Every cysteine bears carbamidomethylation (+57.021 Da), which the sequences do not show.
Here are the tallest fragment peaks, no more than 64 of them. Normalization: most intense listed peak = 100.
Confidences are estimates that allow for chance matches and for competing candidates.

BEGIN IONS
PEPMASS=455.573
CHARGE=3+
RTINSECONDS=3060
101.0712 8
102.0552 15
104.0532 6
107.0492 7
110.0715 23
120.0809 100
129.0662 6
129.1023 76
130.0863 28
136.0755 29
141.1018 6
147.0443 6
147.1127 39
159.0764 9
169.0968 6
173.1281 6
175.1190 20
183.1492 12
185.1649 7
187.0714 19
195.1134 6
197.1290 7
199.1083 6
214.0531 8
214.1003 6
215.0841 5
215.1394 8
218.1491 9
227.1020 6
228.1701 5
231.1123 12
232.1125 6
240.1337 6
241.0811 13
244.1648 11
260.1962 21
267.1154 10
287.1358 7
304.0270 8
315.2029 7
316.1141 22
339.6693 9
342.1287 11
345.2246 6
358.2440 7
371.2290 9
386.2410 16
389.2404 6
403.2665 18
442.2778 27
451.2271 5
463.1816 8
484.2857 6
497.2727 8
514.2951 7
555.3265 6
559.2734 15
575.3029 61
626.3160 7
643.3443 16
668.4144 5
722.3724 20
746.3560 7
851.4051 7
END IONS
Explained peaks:
147.1127	y1 +K
260.1962	y2 +I
389.2404	y3 +E
575.3029	y5 +GE
722.3724	y6 +F
851.4051	y7 +E
228.1701	b2 +KV
315.2029	b3 +S
386.2410	b4 +A
514.2951	b5 +Q
643.3443	b6 +E
129.1023	y1-18
130.0863	y1-17
371.2290	y3-18
497.2727	b5-17
626.3160	b6-17
358.2440	a4
287.1358	int SAQ
316.1141	int GEE
463.1816	int EFGE
101.0712	immonium Q
102.0552	immonium E
120.0809	immonium F
Peptide call: KVSAQEFGEEIK
ID confidence: 99%
Calculated monoisotopic mass: 1363.6983 Da
Explained intensity: 56%
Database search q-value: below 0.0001
Neutral mass: 1363.697 Da
Order not fixed by the main ion series: K1-V2, G8-E9

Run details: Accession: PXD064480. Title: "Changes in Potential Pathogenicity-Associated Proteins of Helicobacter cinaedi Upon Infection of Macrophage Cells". The sample was taken from Helicobacter cinaedi CCUG 18818 = ATCC BAA-847. Sample conditions: strain: ATCC BAA-847. The protease used was trypsin. Acquisition instrument: Q Exactive HF.